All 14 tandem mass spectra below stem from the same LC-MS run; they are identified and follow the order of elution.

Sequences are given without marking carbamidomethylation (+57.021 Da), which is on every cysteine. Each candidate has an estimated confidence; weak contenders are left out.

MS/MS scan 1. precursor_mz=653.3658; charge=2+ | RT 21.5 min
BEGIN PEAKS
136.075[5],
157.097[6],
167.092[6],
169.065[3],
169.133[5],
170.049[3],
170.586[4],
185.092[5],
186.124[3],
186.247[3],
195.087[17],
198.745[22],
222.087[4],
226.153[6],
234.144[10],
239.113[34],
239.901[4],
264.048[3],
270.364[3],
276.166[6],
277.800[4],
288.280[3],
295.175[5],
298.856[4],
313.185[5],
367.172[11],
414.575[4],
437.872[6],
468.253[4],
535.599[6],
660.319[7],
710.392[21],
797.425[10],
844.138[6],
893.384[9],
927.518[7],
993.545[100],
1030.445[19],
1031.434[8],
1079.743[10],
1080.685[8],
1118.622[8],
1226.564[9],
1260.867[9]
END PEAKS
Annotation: y6 710.392, y7 +S 797.425, y9 +PV 993.545, b2 +SP 185.092, b3 +K 313.185, y4-NH3 468.253, b3-H2O 295.175, a2 157.097
Call: SPKPVSPQPVNR (highly likely, 90%)
Cleavages seen: 4 of 11 | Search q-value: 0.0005
Likely interfering peptide: THQYTTPVHGEQTDESK [z=3] - y2 234.144, b2 239.113, b3 367.172, y8 893.384, y9 1030.445, y11 1226.564

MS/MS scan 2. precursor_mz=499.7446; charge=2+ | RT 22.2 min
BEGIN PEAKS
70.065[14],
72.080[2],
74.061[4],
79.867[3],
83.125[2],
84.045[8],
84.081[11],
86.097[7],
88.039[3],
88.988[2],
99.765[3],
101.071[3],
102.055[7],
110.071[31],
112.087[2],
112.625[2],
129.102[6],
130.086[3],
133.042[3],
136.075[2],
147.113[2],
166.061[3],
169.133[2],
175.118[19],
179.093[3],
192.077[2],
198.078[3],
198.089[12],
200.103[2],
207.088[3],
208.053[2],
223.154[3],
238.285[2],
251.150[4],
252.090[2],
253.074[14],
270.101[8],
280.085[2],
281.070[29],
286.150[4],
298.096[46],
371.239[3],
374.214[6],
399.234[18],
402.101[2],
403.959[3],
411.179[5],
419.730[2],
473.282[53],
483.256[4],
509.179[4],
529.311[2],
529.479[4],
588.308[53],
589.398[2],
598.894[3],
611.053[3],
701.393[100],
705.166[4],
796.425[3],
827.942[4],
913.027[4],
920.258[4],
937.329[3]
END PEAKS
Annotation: y1 +R 175.118, y3 +AQ 374.214, y4 +V 473.282, y5 +D 588.308, y6 +L 701.393, y7 2+ +H 419.730, b2 +CH 298.096, b3 +L 411.179, y2-NH3 286.150, b2-H2O 280.085, a1 133.042, a2 270.101, internal AQ 200.103, internal HL-CO 223.154, internal HL 251.150, immonium V 72.080, immonium Q-NH3 84.045, immonium L/I 86.097, immonium D 88.039, immonium Q 101.071, immonium H 110.071, immonium R-NH3 112.087
Call: CHLDVAQR (almost certain, 99%)
Cleavages seen: 6 of 7 | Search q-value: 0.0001

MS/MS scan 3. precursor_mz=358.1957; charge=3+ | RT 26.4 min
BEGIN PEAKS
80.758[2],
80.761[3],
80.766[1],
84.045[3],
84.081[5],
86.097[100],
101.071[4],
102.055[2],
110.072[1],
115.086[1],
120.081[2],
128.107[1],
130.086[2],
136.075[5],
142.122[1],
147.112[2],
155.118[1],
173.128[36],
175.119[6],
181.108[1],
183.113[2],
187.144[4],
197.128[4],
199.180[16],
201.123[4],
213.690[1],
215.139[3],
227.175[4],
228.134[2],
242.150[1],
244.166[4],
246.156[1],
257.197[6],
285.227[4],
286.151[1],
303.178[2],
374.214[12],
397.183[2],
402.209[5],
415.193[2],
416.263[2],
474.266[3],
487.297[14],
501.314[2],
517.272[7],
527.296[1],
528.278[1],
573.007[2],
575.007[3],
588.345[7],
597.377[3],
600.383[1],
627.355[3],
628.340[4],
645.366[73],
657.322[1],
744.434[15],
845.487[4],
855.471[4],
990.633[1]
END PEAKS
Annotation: y1 +R 175.119, y2 +Q 303.178, y3 +L 416.263, b2 +ER 286.151, b3 +E 415.193, b4 +L 528.278, b5 +E 657.322, y4-H2O 527.296, b3-H2O 397.183, a1 102.055, immonium E-H2O 84.045, immonium L/I 86.097, immonium Q 101.071
Call: ERELELQR (almost certain, 99%)
Cleavages seen: 6 of 7 | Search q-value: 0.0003

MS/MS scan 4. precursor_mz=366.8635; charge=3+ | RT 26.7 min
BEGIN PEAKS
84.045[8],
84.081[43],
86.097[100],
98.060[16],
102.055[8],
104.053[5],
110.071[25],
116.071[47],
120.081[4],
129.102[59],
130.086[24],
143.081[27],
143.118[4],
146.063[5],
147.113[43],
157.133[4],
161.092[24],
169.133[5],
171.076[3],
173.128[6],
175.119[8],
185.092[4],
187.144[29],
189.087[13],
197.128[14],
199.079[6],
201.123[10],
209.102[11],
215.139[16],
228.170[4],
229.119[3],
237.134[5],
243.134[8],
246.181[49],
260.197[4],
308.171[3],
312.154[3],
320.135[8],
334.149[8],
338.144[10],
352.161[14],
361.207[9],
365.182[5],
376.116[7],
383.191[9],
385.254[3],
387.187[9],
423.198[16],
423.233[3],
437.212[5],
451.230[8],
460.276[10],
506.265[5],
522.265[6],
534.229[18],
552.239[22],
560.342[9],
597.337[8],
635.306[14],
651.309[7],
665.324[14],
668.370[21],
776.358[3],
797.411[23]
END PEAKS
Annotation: y1 +K 147.113, y2 +V 246.181, y3 +D 361.207, y4 +V 460.276, y5 +H 597.337, y6 +A 668.370, y7 +E 797.411, b2 +ST 189.087, y1-H2O 129.102, y1-NH3 130.086, y2-H2O 228.170, b2-H2O 171.076, a2 161.092, internal AHV 308.171, internal EAH-H2O 320.135, internal EAH 338.144, internal HVD 352.161, internal AHVD 423.198, internal EAHV 437.212, internal IEAH 451.230, immonium E-H2O 84.045, immonium K-NH3 84.081, immonium L/I 86.097, immonium E 102.055, immonium H 110.071
Call: STIEAHVDVK (almost certain, 99%)
Cleavages seen: 8 of 9 | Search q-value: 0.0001

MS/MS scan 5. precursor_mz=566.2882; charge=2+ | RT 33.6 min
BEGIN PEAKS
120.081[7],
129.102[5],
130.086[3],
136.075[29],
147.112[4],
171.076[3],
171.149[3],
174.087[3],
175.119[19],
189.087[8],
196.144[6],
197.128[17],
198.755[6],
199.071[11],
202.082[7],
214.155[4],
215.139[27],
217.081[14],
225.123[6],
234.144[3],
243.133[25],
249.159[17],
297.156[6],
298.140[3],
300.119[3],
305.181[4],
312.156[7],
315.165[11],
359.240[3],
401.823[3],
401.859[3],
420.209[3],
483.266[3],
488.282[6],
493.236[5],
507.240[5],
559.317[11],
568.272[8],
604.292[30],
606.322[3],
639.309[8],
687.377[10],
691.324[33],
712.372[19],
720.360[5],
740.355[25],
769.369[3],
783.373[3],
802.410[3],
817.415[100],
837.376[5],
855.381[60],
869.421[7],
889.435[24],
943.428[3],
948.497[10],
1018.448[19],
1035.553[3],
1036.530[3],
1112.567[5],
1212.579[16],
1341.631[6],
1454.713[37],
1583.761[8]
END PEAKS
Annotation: y1 +R 175.119, y5 493.236, y6 +L 606.322, y7 +N 720.360, y8 +P 817.415, b2 +NS 202.082, b3 +L 315.165, b3-H2O 297.156, b3-NH3 298.140, a2 174.087
Call: NSLPNLSSGSR (almost certain, 99%)
Cleavages seen: 6 of 10 | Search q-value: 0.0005
Likely interfering peptide: LELECSPRPPNSAAR [z=3] - b2 243.133, y7 712.372, y11 1212.579, y12 1341.631, y13 1454.713, y14 1583.761

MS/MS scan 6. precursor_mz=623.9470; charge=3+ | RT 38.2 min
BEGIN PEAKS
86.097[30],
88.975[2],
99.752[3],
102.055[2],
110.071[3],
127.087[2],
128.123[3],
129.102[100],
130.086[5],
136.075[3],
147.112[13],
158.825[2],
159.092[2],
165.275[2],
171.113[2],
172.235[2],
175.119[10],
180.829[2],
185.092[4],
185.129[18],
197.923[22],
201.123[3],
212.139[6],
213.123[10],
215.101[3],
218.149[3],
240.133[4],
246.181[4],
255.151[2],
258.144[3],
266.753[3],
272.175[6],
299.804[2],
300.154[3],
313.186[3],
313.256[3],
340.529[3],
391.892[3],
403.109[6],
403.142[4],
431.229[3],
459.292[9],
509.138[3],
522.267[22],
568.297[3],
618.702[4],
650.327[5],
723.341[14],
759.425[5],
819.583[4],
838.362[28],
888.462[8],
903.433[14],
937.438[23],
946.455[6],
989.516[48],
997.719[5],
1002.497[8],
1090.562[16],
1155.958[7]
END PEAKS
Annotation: y1 +R 175.119, y4 +PYS 522.267, y6 +SN 723.341, y7 +D 838.362, y8 +V 937.438, a2 201.123, immonium L/I 86.097, immonium E 102.055, immonium Y 136.075
Call: IDQM(ox)SNEVVDSNPYSR (highly likely, 90%)
Cleavages seen: 5 of 15 | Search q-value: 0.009

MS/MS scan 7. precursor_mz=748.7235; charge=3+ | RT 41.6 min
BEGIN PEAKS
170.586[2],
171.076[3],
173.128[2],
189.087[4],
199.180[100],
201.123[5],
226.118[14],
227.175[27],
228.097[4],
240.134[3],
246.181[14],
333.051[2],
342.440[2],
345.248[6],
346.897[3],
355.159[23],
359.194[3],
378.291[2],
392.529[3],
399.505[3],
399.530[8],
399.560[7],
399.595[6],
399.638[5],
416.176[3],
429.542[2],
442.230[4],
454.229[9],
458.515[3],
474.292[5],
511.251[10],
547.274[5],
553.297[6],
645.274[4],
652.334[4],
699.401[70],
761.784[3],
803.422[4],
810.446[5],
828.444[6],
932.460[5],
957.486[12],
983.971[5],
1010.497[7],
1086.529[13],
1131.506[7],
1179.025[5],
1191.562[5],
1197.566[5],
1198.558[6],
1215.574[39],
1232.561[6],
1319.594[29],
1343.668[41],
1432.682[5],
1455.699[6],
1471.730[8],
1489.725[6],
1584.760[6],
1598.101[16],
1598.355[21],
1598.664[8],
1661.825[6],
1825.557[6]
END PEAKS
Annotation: y2 +VK 246.181, y3 +V 345.248, y3 2+ 173.128, y4 +E 474.292, y6 +PQ 699.401, y7 +E 828.444, y8 +E 957.486, y9 +E 1086.529, y10 +E 1215.574, y11 +K 1343.668, y12 +Q 1471.730, b2 +II 227.175, y10-H2O 1197.566, a2 199.180, internal ST-H2O 171.076, internal ST 189.087, internal IS 201.123, internal PQ 226.118, internal EPQ 355.159, internal ISTG 359.194, internal PQEV 454.229, internal PQEVV 553.297
Call: IISTGTSLQKEEEEPQEVVK (almost certain, 99%)
Cleavages seen: 11 of 19 | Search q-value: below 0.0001

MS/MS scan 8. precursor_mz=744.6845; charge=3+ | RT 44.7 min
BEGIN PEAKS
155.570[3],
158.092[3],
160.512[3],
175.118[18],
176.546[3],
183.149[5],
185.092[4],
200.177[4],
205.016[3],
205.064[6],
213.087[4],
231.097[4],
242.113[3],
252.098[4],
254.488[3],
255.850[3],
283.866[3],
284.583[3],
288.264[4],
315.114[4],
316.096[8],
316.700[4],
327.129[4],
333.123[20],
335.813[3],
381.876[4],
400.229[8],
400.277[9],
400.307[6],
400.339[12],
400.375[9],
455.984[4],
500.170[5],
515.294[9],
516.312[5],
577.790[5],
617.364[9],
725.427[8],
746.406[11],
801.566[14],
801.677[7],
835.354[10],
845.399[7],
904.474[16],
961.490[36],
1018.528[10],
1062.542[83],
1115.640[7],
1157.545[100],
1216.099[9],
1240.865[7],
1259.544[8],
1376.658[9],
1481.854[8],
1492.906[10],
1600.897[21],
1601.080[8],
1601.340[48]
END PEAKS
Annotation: y1 +R 175.118, y4 +DLL 516.312, y5 +T 617.364, y6 +E 746.406, y8 +GT 904.474, y9 +G 961.490, y10 +T 1062.542, b2 +ET 231.097, y1-NH3 158.092, b2-H2O 213.087, b7-H2O 835.354
Call: ETIEDHQM(ox)AVTGGTETDLLR (highly likely, 90%)
Cleavages seen: 8 of 19 | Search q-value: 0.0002

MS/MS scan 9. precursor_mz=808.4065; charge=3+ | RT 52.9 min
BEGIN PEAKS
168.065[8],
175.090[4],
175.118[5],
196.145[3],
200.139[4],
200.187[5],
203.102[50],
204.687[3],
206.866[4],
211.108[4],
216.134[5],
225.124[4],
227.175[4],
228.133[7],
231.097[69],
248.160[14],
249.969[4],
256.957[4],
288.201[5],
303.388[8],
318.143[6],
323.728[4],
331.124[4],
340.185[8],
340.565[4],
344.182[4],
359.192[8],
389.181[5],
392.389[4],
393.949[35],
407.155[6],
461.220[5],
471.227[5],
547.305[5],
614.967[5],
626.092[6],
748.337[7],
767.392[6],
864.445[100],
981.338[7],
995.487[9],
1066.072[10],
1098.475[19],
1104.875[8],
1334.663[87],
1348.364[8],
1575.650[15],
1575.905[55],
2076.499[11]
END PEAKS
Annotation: y2 +TK 248.160, y5 +AVE 547.305, y7 +GY 767.392, y8 +P 864.445, y9 +M 995.487, y12 +PEL 1334.663, b2 +TE 231.097, b3 +L 344.182, y3-H2O 359.192, a2 203.102, internal LN-CO 200.139, internal SK 216.134, internal LN 228.133, internal PGY 318.143, internal NTD 331.124, internal PEL 340.185, internal PGYA 389.181, internal PELM 471.227
Call: TELNTDISSKPELMPGYAVETK (highly likely, 90%)
Cleavages seen: 8 of 21 | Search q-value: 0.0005

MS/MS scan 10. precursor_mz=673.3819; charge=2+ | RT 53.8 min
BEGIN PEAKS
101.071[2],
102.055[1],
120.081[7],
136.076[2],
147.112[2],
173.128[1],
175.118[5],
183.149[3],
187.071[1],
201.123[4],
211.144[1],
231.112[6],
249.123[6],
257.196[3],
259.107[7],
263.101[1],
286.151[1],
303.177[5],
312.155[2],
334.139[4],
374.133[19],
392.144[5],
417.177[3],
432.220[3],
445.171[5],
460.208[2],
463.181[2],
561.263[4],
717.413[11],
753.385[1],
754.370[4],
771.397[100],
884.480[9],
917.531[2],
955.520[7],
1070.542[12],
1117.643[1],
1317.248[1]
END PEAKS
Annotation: y1 +K 147.112, y7 717.413, y9 +SI 917.531, y11 +TV 1117.643, b9 884.480, b3-H2O 312.155, a1 102.055, a2 201.123
Call: EVTVSIPSALTTK (highly likely, 90%)
Cleavages seen: 5 of 12 | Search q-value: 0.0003
Likely interfering peptide: EFDALPIEEQR [z=2] - y1 175.118, y2 303.177, b3 392.144, y3 432.220, b4 463.181, y4 561.263, y6 771.397, y8 955.520, y9 1070.542

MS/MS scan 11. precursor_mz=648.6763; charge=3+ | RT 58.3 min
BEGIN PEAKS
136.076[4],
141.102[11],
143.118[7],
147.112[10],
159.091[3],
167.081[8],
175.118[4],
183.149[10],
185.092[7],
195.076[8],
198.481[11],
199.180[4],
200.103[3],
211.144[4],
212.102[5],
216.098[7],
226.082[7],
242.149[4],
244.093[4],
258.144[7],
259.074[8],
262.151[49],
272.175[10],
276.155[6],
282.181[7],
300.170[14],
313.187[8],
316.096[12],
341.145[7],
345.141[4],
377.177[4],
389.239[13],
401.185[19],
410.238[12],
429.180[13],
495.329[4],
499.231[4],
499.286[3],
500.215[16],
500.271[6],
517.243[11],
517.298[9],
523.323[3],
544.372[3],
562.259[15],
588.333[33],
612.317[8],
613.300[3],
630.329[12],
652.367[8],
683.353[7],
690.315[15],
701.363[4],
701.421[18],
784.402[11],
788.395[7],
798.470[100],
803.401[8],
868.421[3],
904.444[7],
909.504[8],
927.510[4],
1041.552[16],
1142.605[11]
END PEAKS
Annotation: y1 +K 147.112, y2 +E 276.155, y3 +L 389.239, y4 +Q 517.298, y5 +A 588.333, y6 +L 701.421, y7 +P 798.470, y8 +E 927.510, y9 +N 1041.552, y10 +T 1142.605, b5 517.243, b6 +L 630.329, b7 +A 701.363, y2-H2O 258.144, y4-H2O 499.286, y4-NH3 500.271, y8-H2O 909.504, b2-CH4SO 212.102, b2-NH3 259.074, b3-NH3 316.096, b4-NH3 429.180, b5-H2O 499.231, b5-NH3 500.215, b6-H2O 612.317, b6-NH3 613.300, b7-H2O 683.353, b8-H2O 784.402, internal PL-CO 183.149, internal AQ 200.103, internal PL 211.144, internal TN 216.098, internal NE-H2O 226.082, internal QL 242.149, internal NE 244.093, internal PLA 282.181, internal LAQ 313.187, internal NEP 341.145, internal TNE 345.141, internal PLAQ 410.238, internal PLAQL 523.323, internal PLAQLE 652.367
Call: QM(ox)GIALATTNEPLAQLEK (almost certain, 99%)
Cleavages seen: 13 of 17 | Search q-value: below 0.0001

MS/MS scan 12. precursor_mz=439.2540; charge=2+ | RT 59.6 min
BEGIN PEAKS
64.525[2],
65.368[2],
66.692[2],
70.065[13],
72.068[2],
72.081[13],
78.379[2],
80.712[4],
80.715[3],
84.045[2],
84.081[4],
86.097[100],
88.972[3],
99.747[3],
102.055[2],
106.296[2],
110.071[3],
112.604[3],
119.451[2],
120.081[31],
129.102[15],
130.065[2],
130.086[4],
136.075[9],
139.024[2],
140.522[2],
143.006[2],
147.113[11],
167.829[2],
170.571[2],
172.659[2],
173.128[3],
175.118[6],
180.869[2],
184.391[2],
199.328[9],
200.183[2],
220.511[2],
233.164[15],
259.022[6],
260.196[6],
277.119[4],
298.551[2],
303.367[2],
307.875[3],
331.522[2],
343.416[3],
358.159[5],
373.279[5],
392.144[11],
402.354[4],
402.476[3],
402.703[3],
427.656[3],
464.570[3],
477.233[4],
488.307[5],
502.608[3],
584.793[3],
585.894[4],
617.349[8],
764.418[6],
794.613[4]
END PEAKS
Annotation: y1 +K 147.113, y2 +L 260.196, y3 +I 373.279, y4 +D 488.307, y5 +E 617.349, y6 +F 764.418, y1-H2O 129.102, y1-NH3 130.086, a2 233.164, internal FE 277.119, internal EDI 358.159, internal FED 392.144, immonium E-H2O 84.045, immonium K-NH3 84.081, immonium L/I 86.097, immonium E 102.055, immonium F 120.081
Call: LFEDILK (almost certain, 99%)
Cleavages seen: 6 of 6 | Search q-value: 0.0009

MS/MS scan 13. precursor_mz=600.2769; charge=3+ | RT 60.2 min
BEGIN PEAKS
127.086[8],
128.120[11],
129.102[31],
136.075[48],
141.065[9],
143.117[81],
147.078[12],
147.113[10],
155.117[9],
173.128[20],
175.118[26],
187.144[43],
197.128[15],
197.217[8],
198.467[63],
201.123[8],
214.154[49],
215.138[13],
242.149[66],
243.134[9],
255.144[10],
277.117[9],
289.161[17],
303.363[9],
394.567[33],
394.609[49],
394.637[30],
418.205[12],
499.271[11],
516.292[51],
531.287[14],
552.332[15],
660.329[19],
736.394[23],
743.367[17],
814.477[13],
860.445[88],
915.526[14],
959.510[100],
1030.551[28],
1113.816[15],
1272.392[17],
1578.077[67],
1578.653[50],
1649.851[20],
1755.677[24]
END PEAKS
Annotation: y1 +R 175.118, y2 +N 289.161, y3 +E 418.205, y4 +L 531.287, y5 +E 660.329, b2 +LQ 242.149, y6-CH4SO 743.367, a2 214.154, immonium Y 136.075
Call: LQTLEEDYM(ox)ELENR (highly likely, 90%)
Cleavages seen: 6 of 13 | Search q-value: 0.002

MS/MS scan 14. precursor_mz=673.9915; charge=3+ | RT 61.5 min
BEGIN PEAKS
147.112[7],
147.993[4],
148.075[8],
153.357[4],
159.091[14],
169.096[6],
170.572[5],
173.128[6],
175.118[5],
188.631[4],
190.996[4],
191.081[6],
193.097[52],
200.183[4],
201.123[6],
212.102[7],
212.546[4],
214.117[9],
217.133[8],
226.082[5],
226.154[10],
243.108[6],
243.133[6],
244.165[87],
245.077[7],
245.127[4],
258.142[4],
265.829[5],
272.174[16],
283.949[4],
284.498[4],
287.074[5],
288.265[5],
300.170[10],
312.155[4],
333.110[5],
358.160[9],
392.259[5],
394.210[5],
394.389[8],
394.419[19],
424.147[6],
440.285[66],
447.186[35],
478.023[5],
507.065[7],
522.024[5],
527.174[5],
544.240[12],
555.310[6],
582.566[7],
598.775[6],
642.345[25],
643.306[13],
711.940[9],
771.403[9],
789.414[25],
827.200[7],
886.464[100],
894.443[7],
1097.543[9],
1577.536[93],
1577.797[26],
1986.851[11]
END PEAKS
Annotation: y1 +K 147.112, y2 +P 244.165, y4 +PV 440.285, y5 +D 555.310, y6 +S 642.345, y7 +F 789.414, y8 +P 886.464, b2 +VN 214.117, y2-H2O 226.154, y7-H2O 771.403, internal DPV 312.155, internal PFSD 447.186, internal PFSDP 544.240, internal PFSDPV 643.306
Call: VNQESLEGYNPFSDPVPK (highly likely, 90%)
Cleavages seen: 8 of 17 | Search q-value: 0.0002

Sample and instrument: Source organism: Schistosoma mansoni. Recorded for this sample: material: esophageal fragment of adult worm; time: adult, 45 days after mouse infection. The sample was digested using trypsin. Acquired on Q Exactive HF.